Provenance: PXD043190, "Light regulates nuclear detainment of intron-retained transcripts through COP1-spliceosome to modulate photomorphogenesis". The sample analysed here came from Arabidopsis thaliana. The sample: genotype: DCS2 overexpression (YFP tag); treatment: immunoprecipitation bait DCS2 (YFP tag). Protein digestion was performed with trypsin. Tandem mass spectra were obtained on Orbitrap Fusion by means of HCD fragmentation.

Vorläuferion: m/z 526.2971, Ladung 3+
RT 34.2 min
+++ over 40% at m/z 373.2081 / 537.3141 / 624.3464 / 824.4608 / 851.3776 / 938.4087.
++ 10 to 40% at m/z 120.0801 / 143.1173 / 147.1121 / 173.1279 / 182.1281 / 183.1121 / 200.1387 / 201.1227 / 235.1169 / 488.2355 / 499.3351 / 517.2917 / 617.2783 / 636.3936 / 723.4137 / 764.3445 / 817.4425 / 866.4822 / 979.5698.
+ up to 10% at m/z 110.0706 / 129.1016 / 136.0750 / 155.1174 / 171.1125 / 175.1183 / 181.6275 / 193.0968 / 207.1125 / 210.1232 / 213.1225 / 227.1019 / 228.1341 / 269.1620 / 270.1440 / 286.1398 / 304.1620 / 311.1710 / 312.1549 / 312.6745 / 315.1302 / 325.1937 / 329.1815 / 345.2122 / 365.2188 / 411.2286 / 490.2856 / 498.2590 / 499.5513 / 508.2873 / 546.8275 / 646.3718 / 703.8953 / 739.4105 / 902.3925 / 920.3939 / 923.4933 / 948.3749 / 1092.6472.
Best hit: VADAQIITEHPVKR (prob. 0.90)
Modifications: none
Elemental formula: C69H117N21O21
Theoretical neutral mass: 1575.8733 Da
Intensity explained: 13%
Cleavages seen: 9 of 13
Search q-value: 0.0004
Precursor neutral mass: 1575.869 Da
Order taken from the database: A4-Q5, T8-E9, P11-K13
Fragment matches:
y8	979.5698
y7	866.4822
a2	143.1173
y4	499.3351
y5	636.3936
y12^2	703.8953
y13^2	739.4105
b2	171.1125
y1	175.1183
y9	1092.6472
b3	286.1398
y9^2	546.8275
immonium H	110.0706
y11^2	646.3718
y8^2	490.2856
b9-H2O	923.4933